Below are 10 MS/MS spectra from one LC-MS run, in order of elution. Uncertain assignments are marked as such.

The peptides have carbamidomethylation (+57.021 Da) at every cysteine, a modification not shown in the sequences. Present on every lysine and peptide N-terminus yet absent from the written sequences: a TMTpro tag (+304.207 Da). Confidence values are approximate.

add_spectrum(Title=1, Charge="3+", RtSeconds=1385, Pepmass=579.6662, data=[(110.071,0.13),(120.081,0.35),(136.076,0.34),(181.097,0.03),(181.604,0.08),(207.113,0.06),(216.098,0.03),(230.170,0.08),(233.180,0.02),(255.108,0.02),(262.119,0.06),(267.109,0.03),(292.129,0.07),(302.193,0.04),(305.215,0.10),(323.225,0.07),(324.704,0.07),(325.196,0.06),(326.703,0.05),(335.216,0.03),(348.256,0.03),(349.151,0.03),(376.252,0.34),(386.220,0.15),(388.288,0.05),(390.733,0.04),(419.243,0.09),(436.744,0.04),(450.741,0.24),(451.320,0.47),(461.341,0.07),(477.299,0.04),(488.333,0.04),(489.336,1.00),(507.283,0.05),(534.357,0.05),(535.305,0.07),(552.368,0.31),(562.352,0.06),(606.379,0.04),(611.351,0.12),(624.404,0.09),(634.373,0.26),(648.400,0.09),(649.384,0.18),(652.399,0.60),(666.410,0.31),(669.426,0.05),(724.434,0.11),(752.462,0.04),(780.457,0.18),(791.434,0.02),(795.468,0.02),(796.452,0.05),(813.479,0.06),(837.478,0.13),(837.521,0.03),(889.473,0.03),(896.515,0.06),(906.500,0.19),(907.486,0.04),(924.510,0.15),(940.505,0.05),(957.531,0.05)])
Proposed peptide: AIYQGSFNTK [99%]
Order not shown by the fragments: none
Interpreted peaks:
imm(F): 120.081
imm(Y): 136.076
NT internal: 216.098
FN internal: 262.119
YQ internal: 292.129
whole tag: 305.215
y3-H2O++: 324.704
y3-NH3++: 325.196
a1: 348.256
YQG internal: 349.151
b1: 376.252
y1: 451.320
a2: 461.341
b2: 489.336
y2-H2O: 534.357
y2: 552.368
a3: 624.404
y3-H2O: 648.400
y3-NH3: 649.384
b3: 652.399
y3: 666.410
a4: 752.462
b4: 780.457
y4-H2O: 795.468
y4-NH3: 796.452
y4: 813.479
b5: 837.478
a6: 896.515
b6-H2O: 906.500
b6-NH3: 907.486
b6: 924.510
y6-NH3: 940.505
y6: 957.531

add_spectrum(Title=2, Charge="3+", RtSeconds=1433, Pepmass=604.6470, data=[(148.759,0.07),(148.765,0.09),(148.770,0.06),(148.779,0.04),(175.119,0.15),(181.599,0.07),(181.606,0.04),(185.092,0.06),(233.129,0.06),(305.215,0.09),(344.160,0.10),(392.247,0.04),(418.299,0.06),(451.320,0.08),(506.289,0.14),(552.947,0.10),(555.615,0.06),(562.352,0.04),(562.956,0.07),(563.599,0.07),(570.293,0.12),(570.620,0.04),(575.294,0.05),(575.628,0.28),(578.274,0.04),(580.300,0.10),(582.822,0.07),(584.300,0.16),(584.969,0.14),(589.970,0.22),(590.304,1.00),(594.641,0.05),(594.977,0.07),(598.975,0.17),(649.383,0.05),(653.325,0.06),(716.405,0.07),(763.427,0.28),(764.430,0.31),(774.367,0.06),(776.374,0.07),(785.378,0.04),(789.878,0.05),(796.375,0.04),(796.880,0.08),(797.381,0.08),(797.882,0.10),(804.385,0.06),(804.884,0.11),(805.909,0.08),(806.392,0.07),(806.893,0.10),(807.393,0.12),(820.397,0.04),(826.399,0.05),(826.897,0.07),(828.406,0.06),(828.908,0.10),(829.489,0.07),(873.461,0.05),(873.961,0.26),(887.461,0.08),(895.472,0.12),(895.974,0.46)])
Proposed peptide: SGGM[+15.9949]SNELNNIISR [90%]
Order not shown by the fragments: S5-E7, N9-S13
Interpreted peaks:
y1: 175.119
whole tag: 305.215
b1: 392.247
b3: 506.289
parent-NH3+++: 598.975
b4: 653.325
y6: 716.405
y7: 829.489

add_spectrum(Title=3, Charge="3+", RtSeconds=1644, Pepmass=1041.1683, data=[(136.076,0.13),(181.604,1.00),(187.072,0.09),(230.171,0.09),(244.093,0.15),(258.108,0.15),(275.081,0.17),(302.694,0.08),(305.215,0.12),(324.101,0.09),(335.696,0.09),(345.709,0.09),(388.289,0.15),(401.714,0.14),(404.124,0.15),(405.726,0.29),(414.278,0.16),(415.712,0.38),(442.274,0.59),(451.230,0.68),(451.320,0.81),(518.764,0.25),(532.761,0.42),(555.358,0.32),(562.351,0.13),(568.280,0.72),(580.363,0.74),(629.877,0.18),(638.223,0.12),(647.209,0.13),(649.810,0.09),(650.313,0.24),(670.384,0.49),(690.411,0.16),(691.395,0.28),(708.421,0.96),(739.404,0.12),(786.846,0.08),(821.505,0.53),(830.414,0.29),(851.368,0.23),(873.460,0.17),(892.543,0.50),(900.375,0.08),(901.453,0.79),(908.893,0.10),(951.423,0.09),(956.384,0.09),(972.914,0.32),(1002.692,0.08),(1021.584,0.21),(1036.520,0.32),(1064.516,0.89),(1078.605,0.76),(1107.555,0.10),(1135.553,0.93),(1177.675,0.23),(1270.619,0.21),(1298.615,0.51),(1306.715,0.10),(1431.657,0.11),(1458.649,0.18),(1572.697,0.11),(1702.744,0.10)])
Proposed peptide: HIDCAYAYCNENEVGEAIQEK [99%]
Order not shown by the fragments: none
Interpreted peaks:
imm(Y): 136.076
GE internal: 187.072
NE internal: 244.093
QE internal: 258.108
CN internal: 275.081
whole tag: 305.215
YC internal: 324.101
b3++: 335.696
y3-H2O++: 345.709
CNE internal: 404.124
a1: 414.278
b4++: 415.712
b1: 442.274
b5++: 451.230
y1: 451.320
b6++: 532.761
b2: 555.358
y2-H2O: 562.351
b7++: 568.280
y2: 580.363
b8++: 649.810
b3: 670.384
y3-H2O: 690.411
y3-NH3: 691.395
y3: 708.421
b10++: 786.846
y4: 821.505
b4: 830.414
b11++: 851.368
a5: 873.460
y5: 892.543
b5: 901.453
b13++: 972.914
y6: 1021.584
a6: 1036.520
b6: 1064.516
y7: 1078.605
a7: 1107.555
b7: 1135.553
y8: 1177.675
a8: 1270.619
b8: 1298.615
y9: 1306.715
b9: 1458.649
b10: 1572.697

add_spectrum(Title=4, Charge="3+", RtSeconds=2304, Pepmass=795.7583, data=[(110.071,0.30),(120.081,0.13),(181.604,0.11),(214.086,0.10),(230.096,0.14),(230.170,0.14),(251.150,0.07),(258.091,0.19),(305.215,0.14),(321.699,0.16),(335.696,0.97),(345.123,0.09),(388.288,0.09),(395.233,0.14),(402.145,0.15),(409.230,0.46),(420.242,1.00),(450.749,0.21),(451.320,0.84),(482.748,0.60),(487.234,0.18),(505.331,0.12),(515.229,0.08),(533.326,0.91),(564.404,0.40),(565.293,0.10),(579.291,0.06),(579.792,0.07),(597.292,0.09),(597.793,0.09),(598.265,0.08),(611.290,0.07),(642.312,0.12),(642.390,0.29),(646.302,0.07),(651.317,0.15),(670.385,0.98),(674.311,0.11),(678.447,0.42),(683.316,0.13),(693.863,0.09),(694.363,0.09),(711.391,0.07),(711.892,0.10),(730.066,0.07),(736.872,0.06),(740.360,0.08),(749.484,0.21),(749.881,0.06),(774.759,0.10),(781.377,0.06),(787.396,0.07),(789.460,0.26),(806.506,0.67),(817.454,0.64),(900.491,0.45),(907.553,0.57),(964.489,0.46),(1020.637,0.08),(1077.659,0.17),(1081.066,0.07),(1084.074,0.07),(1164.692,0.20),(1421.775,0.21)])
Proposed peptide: DIHFM[+15.9949]PCSGLTGANIK [50%] / DIHFM[+15.9949]PCSGLTGANLK [50%]
These differ only by I and L, which have the same mass.
Interpreted peaks (first sequence):
imm(H): 110.071
imm(F): 120.081
PC-CO internal: 230.096
IH internal: 251.150
PC internal: 258.091
whole tag: 305.215
b3++: 335.696
PCS internal: 345.123
PCSG internal: 402.145
b4++: 409.230
b1: 420.242
y1: 451.320
b5++: 482.748
a2: 505.331
PCSGL internal: 515.229
b2: 533.326
y2: 564.404
b7++: 611.290
a3: 642.390
b3: 670.385
b9-H2O++: 674.311
y3: 678.447
b9++: 683.316
y11++: 711.391
y11++ 13C: 711.892
y4: 749.484
b11-H2O++: 781.377
a4: 789.460
y5: 806.506
b4: 817.454
b5-CH4SO: 900.491
y6: 907.553
b5: 964.489
y7: 1020.637
y8: 1077.659
y9: 1164.692
y11: 1421.775

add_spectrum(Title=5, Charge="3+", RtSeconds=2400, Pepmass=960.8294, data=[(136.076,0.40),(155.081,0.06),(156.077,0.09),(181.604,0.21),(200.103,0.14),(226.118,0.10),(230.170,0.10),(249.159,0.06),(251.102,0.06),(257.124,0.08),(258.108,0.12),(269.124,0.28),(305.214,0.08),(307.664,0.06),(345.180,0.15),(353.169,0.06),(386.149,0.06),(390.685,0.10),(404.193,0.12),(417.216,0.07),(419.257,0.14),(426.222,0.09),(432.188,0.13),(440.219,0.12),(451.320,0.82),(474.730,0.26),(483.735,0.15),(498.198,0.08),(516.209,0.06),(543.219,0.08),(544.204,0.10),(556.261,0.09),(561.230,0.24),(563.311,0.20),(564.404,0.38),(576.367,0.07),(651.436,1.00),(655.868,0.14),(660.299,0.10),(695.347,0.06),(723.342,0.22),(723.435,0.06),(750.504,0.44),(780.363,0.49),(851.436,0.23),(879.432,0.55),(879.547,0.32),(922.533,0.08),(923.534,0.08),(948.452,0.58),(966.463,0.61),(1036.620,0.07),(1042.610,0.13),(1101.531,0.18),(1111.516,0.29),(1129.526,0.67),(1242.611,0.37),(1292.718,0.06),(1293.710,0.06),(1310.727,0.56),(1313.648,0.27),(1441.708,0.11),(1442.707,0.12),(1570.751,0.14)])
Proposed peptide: NGSCGVSYIAQEPGNYEVSIK [99%]
Order not shown by the fragments: G2-S3, P13-N15
Interpreted peaks:
imm(Y): 136.076
PG internal: 155.081
AQ internal: 200.103
SY internal: 251.102
QE internal: 258.108
PGN internal: 269.124
whole tag: 305.214
b1: 419.257
PGNY internal: 432.188
y1: 451.320
PGNYE internal: 561.230
b3: 563.311
y2: 564.404
y3: 651.436
y9++: 655.868
PGNYEV internal: 660.299
a4: 695.347
b4: 723.342
y4: 750.504
b5: 780.363
a6: 851.436
b6: 879.432
y5: 879.547
b7-H2O: 948.452
b7: 966.463
y6: 1042.610
a8: 1101.531
b8-H2O: 1111.516
b8: 1129.526
b9: 1242.611
y9-H2O: 1292.718
y9-NH3: 1293.710
y9: 1310.727
b10: 1313.648
b11: 1441.708
b11 13C: 1442.707
b12: 1570.751

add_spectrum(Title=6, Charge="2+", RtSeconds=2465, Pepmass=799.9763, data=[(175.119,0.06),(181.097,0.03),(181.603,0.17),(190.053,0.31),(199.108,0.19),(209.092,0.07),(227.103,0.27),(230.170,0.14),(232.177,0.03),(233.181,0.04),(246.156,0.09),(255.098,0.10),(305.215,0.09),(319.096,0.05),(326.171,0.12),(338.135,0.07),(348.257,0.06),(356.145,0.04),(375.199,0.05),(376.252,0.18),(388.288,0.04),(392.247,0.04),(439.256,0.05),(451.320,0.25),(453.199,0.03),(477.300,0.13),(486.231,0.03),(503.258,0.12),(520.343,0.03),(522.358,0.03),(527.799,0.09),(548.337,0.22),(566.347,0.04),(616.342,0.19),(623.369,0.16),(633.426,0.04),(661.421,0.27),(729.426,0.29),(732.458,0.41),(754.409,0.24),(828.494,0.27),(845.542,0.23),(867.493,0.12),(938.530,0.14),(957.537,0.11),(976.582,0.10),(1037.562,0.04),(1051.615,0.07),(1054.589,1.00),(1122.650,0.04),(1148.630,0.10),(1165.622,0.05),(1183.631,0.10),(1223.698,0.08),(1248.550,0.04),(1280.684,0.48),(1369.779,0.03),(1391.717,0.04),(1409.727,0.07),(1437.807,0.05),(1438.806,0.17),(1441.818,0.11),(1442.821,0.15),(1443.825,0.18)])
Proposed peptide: ATALAIMGDK [99%]
Order not shown by the fragments: none
Interpreted peaks:
whole tag: 305.215
a1: 348.257
b1: 376.252
y1: 451.320
b2: 477.300
a3: 520.343
b3: 548.337
y2: 566.347
y3: 623.369
a4: 633.426
b4: 661.421
b5: 732.458
y4: 754.409
b6: 845.542
y5: 867.493
y6: 938.530
b7: 976.582
y7: 1051.615
y8: 1122.650
b9: 1148.630
y9: 1223.698

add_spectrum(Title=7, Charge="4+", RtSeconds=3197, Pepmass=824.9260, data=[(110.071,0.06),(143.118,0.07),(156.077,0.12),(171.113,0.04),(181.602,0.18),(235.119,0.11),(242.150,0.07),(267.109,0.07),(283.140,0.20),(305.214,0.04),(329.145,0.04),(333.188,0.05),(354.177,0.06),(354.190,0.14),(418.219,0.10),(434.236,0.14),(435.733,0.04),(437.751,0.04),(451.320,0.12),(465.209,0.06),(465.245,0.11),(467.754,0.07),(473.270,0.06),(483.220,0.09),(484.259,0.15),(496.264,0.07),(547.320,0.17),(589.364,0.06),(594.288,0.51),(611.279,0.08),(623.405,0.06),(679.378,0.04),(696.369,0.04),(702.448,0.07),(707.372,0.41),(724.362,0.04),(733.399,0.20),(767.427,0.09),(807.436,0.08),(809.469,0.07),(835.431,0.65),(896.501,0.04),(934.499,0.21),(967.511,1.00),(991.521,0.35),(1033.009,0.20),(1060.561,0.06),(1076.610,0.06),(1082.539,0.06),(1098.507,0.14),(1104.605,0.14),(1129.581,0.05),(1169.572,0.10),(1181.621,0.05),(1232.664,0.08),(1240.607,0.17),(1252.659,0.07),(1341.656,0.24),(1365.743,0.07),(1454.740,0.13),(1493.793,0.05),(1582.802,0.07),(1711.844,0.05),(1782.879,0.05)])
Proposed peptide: CELQVGLQPGQAEQLTASDPHWLTTGR [99%]
Order not shown by the fragments: P9-Q11, T25-R27
Interpreted peaks:
imm(H): 110.071
GL-CO internal: 143.118
GL internal: 171.113
PH internal: 235.119
LQ internal: 242.150
QPG internal: 283.140
whole tag: 305.214
QAE internal: 329.145
y3: 333.188
PGQA internal: 354.177
y4: 434.236
y7++: 435.733
b1: 465.245
PGQAE internal: 483.220
y8++: 484.259
y5: 547.320
b2: 594.288
PGQAEQ internal: 611.279
a3: 679.378
b3: 707.372
y6: 733.399
a4: 807.436
b4: 835.431
b5: 934.499
y8: 967.511
b6: 991.521
y19++: 1033.009
a7: 1076.610
y9: 1082.539
b7: 1104.605
y10: 1169.572
b8: 1232.664
y11: 1240.607
y12: 1341.656
y13: 1454.740
y14: 1582.802
y15: 1711.844
y16: 1782.879

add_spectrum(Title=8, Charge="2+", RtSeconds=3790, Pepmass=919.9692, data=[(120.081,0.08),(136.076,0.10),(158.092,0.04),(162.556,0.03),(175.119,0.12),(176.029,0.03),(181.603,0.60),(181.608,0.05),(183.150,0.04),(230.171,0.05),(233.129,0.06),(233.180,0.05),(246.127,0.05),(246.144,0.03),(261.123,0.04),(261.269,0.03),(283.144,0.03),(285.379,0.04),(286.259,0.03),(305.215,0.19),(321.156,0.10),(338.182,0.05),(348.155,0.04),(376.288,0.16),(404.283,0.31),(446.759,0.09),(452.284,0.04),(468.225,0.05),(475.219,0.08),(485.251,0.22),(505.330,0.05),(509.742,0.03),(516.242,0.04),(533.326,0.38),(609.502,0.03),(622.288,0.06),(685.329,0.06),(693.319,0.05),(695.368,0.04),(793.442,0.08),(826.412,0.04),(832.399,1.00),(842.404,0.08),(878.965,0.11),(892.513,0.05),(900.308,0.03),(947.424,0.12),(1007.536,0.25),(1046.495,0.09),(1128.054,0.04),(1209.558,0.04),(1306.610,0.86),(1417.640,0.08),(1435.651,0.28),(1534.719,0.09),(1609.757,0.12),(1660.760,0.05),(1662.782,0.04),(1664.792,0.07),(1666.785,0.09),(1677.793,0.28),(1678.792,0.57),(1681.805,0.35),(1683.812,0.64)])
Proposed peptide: VEPYVDFAEFYR [99%]
Order not shown by the fragments: A8-E9
Interpreted peaks:
imm(F): 120.081
imm(Y): 136.076
y1-NH3: 158.092
y1: 175.119
PY-CO internal: 233.129
PY internal: 261.123
whole tag: 305.215
y2-NH3: 321.156
y2: 338.182
FAE internal: 348.155
a1: 376.288
b1: 404.283
y3-NH3: 468.225
PYVD internal: 475.219
y3: 485.251
a2: 505.330
b2: 533.326
PYVDF internal: 622.288
y5: 685.329
b4: 793.442
y6: 832.399
b5: 892.513
y7: 947.424
b6: 1007.536
y8: 1046.495
y9: 1209.558
y10: 1306.610
y11-H2O: 1417.640
y11: 1435.651

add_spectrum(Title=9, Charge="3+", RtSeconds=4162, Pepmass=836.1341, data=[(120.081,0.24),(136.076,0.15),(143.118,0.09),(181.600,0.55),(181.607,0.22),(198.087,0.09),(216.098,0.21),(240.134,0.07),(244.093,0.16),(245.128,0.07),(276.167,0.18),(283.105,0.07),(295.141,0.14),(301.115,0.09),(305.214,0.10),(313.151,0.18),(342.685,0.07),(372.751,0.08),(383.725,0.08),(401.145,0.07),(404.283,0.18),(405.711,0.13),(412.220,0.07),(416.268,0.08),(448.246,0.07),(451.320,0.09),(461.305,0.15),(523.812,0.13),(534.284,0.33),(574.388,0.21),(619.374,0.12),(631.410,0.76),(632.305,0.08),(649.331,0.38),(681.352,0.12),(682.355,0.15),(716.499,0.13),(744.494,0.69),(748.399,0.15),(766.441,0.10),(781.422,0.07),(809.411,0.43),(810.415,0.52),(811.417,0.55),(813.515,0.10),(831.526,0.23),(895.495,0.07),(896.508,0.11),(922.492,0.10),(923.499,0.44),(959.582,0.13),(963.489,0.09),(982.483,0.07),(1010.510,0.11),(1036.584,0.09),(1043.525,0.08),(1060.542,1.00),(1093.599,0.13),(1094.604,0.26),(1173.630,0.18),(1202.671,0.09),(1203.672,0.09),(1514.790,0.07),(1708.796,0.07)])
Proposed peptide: VGLGISQSSSLLPSQVPFETR [99%]
Order not shown by the fragments: S8-L11, S14-Q15, P17-E19, T20-R21
Interpreted peaks:
imm(F): 120.081
SQ-H2O internal: 198.087
SQ internal: 216.098
PF internal: 245.128
y2: 276.167
PSQ-H2O internal: 295.141
whole tag: 305.214
PSQ internal: 313.151
b1: 404.283
PSQV internal: 412.220
b2: 461.305
b3: 574.388
b4: 631.410
y5-NH3: 632.305
y5: 649.331
a5: 716.499
b5: 744.494
y6: 748.399
b6-H2O: 813.515
b6: 831.526
b7: 959.582
y8: 963.489
y9-NH3: 1043.525
y9: 1060.542
y10: 1173.630
b10-H2O: 1202.671
b10-H2O 13C: 1203.672

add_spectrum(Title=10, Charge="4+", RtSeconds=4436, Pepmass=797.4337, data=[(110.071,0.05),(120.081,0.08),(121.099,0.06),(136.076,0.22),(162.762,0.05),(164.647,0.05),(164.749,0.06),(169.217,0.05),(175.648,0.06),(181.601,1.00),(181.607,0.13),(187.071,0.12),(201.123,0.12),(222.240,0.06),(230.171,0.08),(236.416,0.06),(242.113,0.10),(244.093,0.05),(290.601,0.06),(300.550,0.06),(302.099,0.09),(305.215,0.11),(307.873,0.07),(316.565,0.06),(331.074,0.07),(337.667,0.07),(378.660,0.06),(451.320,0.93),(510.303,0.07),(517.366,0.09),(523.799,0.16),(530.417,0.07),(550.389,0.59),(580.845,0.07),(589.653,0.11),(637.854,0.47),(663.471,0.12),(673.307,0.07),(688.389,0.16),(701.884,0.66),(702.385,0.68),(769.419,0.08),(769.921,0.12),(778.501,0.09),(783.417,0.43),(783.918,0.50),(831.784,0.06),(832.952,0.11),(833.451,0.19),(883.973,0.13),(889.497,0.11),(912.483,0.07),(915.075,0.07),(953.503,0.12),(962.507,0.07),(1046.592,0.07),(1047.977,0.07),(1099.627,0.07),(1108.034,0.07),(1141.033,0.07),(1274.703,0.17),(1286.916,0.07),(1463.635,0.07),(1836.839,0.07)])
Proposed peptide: RAEISNAIDQYVTGTIGEGEDLVK [90%]
Order not shown by the fragments: R1-A7, I8-D9, T13-T15, I16-E20
Interpreted peaks:
imm(Y): 136.076
GE internal: 187.071
IS internal: 201.123
DQ internal: 244.093
GED internal: 302.099
whole tag: 305.215
y1: 451.320
b7++: 523.799
y2: 550.389
b9++: 637.854
y3: 663.471
b10++: 701.884
y11-H2O++: 702.385
y4: 778.501
b11++: 783.417
b11++ 13C: 783.918
b12++: 832.952
b12++ 13C: 833.451
y14-H2O++: 883.973
b15-H2O++: 953.503
b15++: 962.507
b7: 1046.592
b9: 1274.703

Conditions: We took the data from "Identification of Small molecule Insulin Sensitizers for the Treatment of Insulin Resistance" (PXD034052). Origin (species): Mus musculus. The sample: multiplex: pooled TMTpro-16plex channels of mixed experimental conditions. The peptides result from digestion with trypsin. Peptides were fragmented with HCD and the spectra were recorded on Orbitrap Eclipse.